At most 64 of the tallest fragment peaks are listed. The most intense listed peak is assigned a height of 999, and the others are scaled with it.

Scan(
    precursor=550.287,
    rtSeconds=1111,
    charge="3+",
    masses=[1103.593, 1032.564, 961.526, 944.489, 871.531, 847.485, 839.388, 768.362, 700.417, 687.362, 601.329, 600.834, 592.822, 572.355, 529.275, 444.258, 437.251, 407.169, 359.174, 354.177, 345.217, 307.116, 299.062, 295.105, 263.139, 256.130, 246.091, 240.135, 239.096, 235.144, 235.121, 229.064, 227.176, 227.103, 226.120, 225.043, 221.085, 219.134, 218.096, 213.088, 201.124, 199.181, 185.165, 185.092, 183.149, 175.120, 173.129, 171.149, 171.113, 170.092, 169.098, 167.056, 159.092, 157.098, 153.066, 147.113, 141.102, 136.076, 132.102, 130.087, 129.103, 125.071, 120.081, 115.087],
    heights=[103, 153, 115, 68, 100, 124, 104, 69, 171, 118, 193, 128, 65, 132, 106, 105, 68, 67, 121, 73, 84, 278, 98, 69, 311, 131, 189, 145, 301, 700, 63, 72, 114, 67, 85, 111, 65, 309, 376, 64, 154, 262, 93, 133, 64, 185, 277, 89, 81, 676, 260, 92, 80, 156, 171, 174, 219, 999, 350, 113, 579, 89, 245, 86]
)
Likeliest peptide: IIVVTM(ox)HADTDYVR (prob. 90%)
Monoisotopic mass: 1647.8290 Da | Explained intensity: 16% | Bonds covered: 5 of 13 | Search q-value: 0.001 | From protein: Response regulator, LuxR family (NITMOv2_4017, A0A0K2GHK1) | Protein positions: 78-91 | Species: Nitrospira moscoviensis | Residues whose order the peaks leave open: V3-H7, D9-D11, Y12-V13
Fragment ions:
m/z 136.076: Y immonium
m/z 199.181: a2
m/z 175.120: y1
m/z 227.176: b2
m/z 839.388: y7
m/z 768.362: y6
m/z 437.251: y3

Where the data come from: Sample from Nitrospira moscoviensis. Sample conditions: strain: M-1; genome: NZ_CP011801.1; material: cells; medium: NOB mineral salts medium with nitrite; setting: membrane bioreactor, steady state; extract: membrane protein fraction (DDM solubilised). The proteins underwent trypsin digestion. The instrument used was Q Exactive.